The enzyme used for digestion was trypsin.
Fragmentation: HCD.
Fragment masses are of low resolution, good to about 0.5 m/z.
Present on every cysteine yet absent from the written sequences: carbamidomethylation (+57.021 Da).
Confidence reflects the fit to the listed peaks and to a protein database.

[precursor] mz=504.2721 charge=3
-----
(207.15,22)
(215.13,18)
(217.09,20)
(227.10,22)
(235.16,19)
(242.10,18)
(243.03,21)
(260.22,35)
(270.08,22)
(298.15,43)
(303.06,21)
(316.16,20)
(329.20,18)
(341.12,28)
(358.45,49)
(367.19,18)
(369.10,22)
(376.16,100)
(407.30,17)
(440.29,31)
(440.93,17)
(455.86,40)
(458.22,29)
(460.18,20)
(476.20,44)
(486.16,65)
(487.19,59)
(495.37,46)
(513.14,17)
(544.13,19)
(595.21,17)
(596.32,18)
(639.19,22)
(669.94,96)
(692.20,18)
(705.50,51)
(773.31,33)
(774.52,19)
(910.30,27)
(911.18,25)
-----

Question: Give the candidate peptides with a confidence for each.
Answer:
1. TADSLIHGATHFLK (very strong)

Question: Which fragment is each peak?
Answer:
mz,ion
669.94,y12^2+
705.50,y13^2+
455.86,y8^2+
260.22,y2
773.31,y7
910.30,y8
270.08,b3-18
243.03,y2-17
460.18,a5
544.13,y4
242.10,y2-18
407.30,y3

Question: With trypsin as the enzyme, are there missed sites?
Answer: There are none.